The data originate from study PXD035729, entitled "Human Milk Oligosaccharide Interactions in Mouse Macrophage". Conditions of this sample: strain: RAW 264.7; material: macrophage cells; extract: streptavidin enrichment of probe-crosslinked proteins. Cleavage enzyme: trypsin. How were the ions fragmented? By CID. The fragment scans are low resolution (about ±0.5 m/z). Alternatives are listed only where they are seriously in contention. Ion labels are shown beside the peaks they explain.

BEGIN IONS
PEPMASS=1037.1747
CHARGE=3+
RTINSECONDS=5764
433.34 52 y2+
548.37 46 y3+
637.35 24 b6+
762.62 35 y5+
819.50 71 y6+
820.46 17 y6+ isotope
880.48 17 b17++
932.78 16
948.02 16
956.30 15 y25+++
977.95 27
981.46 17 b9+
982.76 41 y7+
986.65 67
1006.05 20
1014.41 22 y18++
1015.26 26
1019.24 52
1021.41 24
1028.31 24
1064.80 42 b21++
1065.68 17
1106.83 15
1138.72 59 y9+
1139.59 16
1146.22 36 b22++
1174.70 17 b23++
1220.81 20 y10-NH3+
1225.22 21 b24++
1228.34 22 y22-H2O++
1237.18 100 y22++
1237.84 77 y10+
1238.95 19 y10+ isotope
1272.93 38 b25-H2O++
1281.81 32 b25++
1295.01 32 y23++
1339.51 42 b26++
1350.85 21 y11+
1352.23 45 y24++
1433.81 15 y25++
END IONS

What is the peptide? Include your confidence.
SGVYDDPSC[Carbamidomethyl]TGNVNHGVLVVGYGTLDGK[TMT6plex] [firm, 98%]

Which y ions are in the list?
y2, y3, y5, y6, y7, y9, y10, y11, y18, y22, y23, y24 and y25.

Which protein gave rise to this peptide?
Cathepsin S (Ctss, O70370), residues 273 to 300.